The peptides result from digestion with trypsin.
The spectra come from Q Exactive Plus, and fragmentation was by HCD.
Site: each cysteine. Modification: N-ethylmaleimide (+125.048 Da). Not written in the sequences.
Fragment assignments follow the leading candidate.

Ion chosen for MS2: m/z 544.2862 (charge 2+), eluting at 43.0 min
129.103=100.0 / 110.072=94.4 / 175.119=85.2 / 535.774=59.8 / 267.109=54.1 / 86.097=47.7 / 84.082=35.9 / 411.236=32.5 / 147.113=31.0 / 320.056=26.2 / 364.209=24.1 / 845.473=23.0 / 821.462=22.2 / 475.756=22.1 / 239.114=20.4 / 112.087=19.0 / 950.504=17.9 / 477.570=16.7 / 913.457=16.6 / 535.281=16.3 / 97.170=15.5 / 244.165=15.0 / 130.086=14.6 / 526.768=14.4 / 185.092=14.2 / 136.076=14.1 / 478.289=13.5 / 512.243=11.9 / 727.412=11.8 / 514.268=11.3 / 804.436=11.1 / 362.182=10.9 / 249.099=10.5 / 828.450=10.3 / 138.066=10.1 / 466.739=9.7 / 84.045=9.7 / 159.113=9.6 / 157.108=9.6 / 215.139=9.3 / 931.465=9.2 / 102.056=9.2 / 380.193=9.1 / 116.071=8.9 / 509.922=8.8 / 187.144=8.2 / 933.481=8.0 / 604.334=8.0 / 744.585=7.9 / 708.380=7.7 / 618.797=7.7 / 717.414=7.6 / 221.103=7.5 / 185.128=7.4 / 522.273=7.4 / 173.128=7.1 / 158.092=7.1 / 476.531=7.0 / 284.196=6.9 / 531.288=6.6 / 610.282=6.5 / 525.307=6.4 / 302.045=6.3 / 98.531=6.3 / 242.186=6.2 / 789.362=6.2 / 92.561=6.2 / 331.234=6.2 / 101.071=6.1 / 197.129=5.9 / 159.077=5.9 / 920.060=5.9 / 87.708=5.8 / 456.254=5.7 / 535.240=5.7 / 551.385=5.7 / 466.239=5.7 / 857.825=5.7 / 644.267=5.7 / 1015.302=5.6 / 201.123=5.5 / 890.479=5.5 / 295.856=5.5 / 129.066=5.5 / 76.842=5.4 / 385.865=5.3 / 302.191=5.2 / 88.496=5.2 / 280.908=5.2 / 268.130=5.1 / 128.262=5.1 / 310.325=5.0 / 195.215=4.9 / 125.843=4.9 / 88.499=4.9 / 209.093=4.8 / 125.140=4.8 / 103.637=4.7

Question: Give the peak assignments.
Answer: imm(E-H2O) = 84.045, imm(L/I) = 86.097, imm(E) = 102.056, imm(H) = 110.072, imm(R-NH3) = 112.087, y(1)-H2O = 157.108, y(1)-NH3 = 158.092, y(1) = 175.119, int. LT-CO = 187.144, int. LT-H2O = 197.129, int. LT = 215.139, a(2) = 239.114, b(2)-H2O = 249.099, b(2) = 267.109, b(3)-H2O = 362.182, b(3) = 380.193, y(6)^2 = 411.236, y(7)^2 = 475.756, y(3) = 478.289, precursor-H2O^2 = 535.281, precursor-NH3^2 = 535.774, b(5) = 610.282, y(5) = 708.380, y(6)-NH3 = 804.436, y(6) = 821.462, b(7) = 913.457, y(7)-NH3 = 933.481, y(7) = 950.504

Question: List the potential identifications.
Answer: HELTEFRR, near certain

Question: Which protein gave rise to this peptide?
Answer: Clathrin heavy chain (Chc, P29742), residues 1503 to 1510.

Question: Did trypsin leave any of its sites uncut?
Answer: The peptide has 1, after R7.